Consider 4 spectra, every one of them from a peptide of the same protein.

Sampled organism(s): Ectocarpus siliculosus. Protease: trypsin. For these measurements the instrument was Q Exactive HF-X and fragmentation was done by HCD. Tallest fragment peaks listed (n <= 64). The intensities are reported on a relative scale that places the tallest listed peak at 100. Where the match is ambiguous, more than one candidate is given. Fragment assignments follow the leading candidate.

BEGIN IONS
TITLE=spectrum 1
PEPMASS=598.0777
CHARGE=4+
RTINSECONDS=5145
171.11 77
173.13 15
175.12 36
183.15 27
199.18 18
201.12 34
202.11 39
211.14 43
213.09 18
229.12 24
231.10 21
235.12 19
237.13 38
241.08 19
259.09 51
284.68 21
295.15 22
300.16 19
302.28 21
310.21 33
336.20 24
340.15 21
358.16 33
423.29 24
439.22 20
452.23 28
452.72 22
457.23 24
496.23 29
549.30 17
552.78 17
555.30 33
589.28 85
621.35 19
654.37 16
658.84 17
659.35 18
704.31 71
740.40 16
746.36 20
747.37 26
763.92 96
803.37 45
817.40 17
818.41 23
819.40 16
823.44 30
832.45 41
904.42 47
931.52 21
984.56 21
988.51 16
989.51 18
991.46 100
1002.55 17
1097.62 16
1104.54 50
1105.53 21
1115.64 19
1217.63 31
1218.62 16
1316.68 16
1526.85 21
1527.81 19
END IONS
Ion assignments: y1+ at 175.12 | y3+ at 452.23 | y4+ at 589.28 | y4++ at 295.15 | y5+ at 704.31 | y6+ at 803.37 | y7+ at 904.42 | y7++ at 452.72 | y8+ at 991.46 | y8++ at 496.23 | y9+ at 1104.54 | y9++ at 552.78 | y10+ at 1217.63 | y11+ at 1316.68 | y11++ at 658.84 | y13+ at 1526.85 | y13++ at 763.92 | y14++ at 832.45 | y14+++ at 555.30 | y16++ at 931.52 | y16+++ at 621.35 | y17+++ at 654.37 | y19+++ at 740.40 | b2+ at 171.11 | b3+ at 300.16 | y14-H2O++ at 823.44 | internal LS-CO at 173.13 | internal PL-CO at 183.15 | internal LS at 201.12 | internal PL at 211.14 | internal EV at 229.12 | internal EE-CO at 231.10 | internal HP at 235.12 | internal VH at 237.13 | internal EE-H2O at 241.08 | internal EE at 259.09 | internal PLV at 310.21 | internal VVH at 336.20 | internal EEV-H2O at 340.15 | internal EEV at 358.16 | internal PLVL at 423.29 | internal EEVV at 457.23 | y11++ M+1 at 659.35
Possible peptides:
* GIEEVVVHPLVLLSTVDHYNR, 99%

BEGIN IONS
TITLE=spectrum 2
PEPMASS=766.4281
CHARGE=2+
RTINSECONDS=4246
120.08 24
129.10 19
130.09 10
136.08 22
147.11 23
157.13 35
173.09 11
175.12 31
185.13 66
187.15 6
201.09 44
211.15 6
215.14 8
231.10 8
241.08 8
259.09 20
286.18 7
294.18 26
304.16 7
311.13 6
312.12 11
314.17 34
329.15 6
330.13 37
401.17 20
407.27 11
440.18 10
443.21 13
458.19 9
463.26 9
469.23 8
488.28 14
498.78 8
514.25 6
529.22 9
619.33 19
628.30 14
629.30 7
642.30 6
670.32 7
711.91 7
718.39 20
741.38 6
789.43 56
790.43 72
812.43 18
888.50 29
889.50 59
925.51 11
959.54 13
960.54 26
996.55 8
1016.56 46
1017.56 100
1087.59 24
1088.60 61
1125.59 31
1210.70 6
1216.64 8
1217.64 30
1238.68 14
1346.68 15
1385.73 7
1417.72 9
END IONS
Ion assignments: y1+ at 147.11 | y2+ at 294.18 | y3+ at 407.27 | b5+ at 628.30 | b6+ at 741.38 | b7+ at 812.43 | b8+ at 925.51 | b8++ at 463.26 | b9+ at 996.55 | b9++ at 498.78 | b10+ at 1125.59 | b11+ at 1238.68 | b12+ at 1385.73 | y1-H2O+ at 129.10 | y1-NH3+ at 130.09 | imm F at 120.08
Possible peptides:
* IRENDLAIAELFK, 99%
Probable co-eluting peptide: IAEEAGAVAVMALER [z=2] - y1+ at 175.12 | b2+ at 185.13 | y2+ at 304.16 | b3+ at 314.17 | b4+ at 443.21 | y4+ at 488.28 | b5+ at 514.25 | y5+ at 619.33 | y6+ at 718.39 | y7+ at 789.43 | y8+ at 888.50 | y9+ at 959.54 | y10+ at 1016.56 | y11+ at 1087.59 | y12+ at 1216.64

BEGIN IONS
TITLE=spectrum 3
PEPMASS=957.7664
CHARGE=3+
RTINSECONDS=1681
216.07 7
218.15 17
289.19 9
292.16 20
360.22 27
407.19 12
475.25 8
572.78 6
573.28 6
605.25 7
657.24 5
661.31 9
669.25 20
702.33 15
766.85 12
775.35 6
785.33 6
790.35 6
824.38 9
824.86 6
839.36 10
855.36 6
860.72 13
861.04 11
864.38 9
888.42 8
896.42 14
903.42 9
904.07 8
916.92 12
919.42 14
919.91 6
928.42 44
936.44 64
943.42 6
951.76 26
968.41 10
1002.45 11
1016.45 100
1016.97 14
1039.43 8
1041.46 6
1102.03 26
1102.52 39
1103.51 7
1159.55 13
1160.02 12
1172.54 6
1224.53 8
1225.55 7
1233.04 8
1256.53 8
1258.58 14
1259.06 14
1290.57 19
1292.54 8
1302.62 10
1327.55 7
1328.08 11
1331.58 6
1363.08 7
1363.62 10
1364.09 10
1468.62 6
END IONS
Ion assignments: y2+ at 218.15 | y3+ at 289.19 | y4+ at 360.22 | y5+ at 475.25 | y7+ at 661.31 | y8+ at 790.35 | y9+ at 919.42 | y10+ at 1016.45 | y11++ at 572.78 | y13+ at 1302.62 | y14++ at 702.33 | y15++ at 766.85 | y16++ at 824.38 | y17++ at 888.42 | y18++ at 916.92 | y20++ at 1016.97 | y22++ at 1102.03 | y23++ at 1159.55 | y24++ at 1233.04 | y25++ at 1290.57 | y25+++ at 860.72 | b2+ at 292.16 | b3+ at 407.19 | b5+ at 669.25 | b7+ at 839.36 | b8+ at 968.41 | b9+ at 1039.43 | b13+ at 1468.62 | b14++ at 785.33 | b16++ at 864.38 | b17++ at 928.42 | b19++ at 1041.46 | b23++ at 1256.53 | b25++ at 1327.55 | b26++ at 1363.08 | y24-NH3++ at 1224.53 | b5-CH4SO+ at 605.25 | b16-H2O++ at 855.36 | b17-NH3++ at 919.91 | precursor-CH4SO+++ at 936.44 | precursor-H2O+++ at 951.76 | internal PEEGED at 657.24 | y11++ M+1 at 573.28 | y22++ M+1 at 1102.52
Possible peptides:
* YKDM(ox)DGLEAGKDETGTKPEEGEDAAAK, 99%

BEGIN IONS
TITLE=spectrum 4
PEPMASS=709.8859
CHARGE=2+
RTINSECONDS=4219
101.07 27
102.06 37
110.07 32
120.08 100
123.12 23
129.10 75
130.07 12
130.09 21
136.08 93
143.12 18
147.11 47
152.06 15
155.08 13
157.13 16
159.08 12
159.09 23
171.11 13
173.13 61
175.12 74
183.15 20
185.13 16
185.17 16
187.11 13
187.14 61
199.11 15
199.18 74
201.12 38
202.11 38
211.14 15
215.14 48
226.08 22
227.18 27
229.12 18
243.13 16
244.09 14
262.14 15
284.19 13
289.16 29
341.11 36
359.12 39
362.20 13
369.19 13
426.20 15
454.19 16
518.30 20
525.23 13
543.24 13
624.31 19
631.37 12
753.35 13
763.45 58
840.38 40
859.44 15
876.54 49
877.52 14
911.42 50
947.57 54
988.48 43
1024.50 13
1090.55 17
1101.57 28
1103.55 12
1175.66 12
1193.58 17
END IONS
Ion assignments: y1+ at 175.12 | y6+ at 763.45 | y8+ at 947.57 | b2+ at 244.09 | b3+ at 359.12 | b5+ at 543.24 | b2-H2O+ at 226.08 | b3-H2O+ at 341.11 | b4-H2O+ at 454.19 | b5-H2O+ at 525.23 | a1+ at 102.06 | internal ELFK at 518.30 | imm F at 120.08
Possible peptides:
* ENDLAIAELFKR, 99%
Probable co-eluting peptide: TRQWSSLELIASENFTSR [z=3] - y5+ at 624.31 | y6+ at 753.35 | y7+ at 840.38 | b7+ at 859.44 | y8+ at 911.42 | b8+ at 988.48 | b9+ at 1101.57

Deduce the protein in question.
MPN domain-containing protein (Esi_0209_0014, D7FQV6).

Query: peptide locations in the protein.
GIEEVVVHPLVLLSTVDHYNR (69-89), IRENDLAIAELFK (164-176), ENDLAIAELFKR (166-177), YKDMDGLEAGKDETGTKPEEGEDAAAK (345-371).

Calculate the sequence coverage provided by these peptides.
62 of 388 residues, which is 16%.